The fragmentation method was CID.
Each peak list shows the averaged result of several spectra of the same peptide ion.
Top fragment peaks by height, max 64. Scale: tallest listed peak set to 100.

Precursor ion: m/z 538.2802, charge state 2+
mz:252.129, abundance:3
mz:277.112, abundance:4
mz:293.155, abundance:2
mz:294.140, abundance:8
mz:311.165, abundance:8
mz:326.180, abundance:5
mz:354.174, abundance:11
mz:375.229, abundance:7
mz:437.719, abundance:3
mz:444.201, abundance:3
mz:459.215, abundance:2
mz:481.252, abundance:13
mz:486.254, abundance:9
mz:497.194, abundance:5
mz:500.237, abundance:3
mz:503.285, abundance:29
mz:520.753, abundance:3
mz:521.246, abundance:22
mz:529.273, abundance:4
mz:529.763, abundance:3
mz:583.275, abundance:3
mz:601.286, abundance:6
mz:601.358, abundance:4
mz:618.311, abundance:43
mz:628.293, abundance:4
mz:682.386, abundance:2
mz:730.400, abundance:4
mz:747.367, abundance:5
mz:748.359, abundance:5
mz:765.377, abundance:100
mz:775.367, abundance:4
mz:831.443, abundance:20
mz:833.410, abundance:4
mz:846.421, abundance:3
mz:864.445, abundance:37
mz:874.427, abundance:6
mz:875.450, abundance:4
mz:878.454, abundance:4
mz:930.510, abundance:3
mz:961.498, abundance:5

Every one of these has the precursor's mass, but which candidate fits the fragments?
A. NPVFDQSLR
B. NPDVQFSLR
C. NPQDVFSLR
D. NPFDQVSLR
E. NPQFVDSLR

A, NPVFDQSLR.

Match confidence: firm, 99%
Assigned peaks: 765.377: y6 | 618.311: y5 | 864.445: y7 | 503.285: y4 | 481.252: y8 2+ | 486.254: y4-NH3 | 294.140: b3-NH3 | 311.165: b3 | 375.229: y3 | 601.286: y5-NH3 | 961.498: y8 | 747.367: y6-H2O | 529.763: precursor-NH3 2+ | 444.201: internal DQSL | 293.155: b3-H2O | 459.215: internal PVFD